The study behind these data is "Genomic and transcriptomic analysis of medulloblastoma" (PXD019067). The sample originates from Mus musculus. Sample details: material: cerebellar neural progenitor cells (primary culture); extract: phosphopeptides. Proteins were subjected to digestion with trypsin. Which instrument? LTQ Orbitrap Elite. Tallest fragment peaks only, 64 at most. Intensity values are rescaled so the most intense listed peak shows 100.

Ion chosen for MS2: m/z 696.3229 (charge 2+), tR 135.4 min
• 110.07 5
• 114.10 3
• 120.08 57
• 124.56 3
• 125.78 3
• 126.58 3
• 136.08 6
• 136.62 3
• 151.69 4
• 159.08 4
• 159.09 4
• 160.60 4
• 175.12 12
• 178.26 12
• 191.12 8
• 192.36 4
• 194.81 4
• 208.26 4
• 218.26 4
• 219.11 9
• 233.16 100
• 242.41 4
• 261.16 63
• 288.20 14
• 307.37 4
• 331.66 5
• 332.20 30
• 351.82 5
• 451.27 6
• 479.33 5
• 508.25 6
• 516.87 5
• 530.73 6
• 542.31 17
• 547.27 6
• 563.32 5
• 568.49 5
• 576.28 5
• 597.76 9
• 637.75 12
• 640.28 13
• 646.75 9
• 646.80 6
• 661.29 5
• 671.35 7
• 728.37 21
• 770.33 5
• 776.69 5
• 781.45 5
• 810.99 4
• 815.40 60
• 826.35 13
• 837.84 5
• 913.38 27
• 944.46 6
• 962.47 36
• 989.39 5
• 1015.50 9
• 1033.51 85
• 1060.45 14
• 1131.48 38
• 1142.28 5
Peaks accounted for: a2 at 233.16; y10-H3PO4 at 1033.51; b2 at 261.16; y8-H3PO4 at 815.40; immonium F at 120.08; y10 at 1131.48; y9-H3PO4 at 962.47; b3 at 332.20; y8 at 913.38; y7-H3PO4 at 728.37; y5-H3PO4 at 542.31; y2 at 288.20; y9 at 1060.45; y5 at 640.28; y7 at 826.35; y1 at 175.12; internal AF at 219.11; internal AF-CO at 191.12; y6-H3PO4 at 671.35; y9 2+ at 530.73
Peptide: FIAFSGEGQS[Phospho]LR (secure, 99%)
PTMs: phosphorylation on S10; Theoretical neutral mass: 1390.6282 Da; Explained intensity: 74%; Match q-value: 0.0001; From protein: Ubiquitin recognition factor in ER-associated degradation protein 1 (Ufd1, P70362); Location: 290-301; Neutral mass: 1390.631 Da; Order taken from the database: F1-I2, G6-E7, G8-S10